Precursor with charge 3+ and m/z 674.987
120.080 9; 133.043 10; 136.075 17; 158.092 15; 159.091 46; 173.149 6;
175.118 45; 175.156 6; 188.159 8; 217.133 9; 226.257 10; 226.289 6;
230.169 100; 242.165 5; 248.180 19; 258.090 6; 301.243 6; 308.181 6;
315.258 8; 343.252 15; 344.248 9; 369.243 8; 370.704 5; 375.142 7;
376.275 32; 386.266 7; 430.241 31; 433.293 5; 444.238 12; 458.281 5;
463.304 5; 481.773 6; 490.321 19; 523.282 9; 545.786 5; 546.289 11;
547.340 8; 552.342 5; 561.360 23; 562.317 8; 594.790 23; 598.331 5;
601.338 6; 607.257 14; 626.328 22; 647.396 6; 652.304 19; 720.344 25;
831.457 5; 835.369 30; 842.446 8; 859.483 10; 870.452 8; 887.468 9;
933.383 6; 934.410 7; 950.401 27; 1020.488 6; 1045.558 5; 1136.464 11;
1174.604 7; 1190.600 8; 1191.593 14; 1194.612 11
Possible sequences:
  [TMT6plex]-RPC[Carbamidomethyl]PFWN[Deamidated]DISQC[Carbamidomethyl]GR [0.99]
Elemental formula: C84[13C]4H132N25[15N]O25S2
Theoretical neutral mass: 2021.9403 Da
Matched intensity: 52%
Protein match: ERO1-like protein alpha (ERO1A, Q96HE7)
Position in protein: 83-96
Species: Homo sapiens
Residues whose order the peaks leave open: C3-P4, S10-G13
Peak identities:
imm F	120.080
imm C(cam)	133.043
y1-NH3	158.092
imm W	159.091
y1	175.118
intact tag	230.169
b2++	242.165
b4++	370.704
y3-NH3	375.142
b1	386.266
b5++	444.238
b7++	594.790
y5	607.257
b3-NH3	626.328
b8++	652.304
y6	720.344
y7	835.369
b5-NH3	870.452
b5	887.468
y8-NH3	933.383
y8	950.401
y9	1136.464

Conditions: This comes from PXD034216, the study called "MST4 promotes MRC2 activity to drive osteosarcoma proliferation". Taxonomy: Homo sapiens. The sample: strain: SaOS-2; material: osteosarcoma cells; tmt mix: MST4 overexpression and empty vector control, three replicates each. Cleaved with trypsin. The measurements used Orbitrap Fusion as the mass spectrometer and HCD for fragmentation.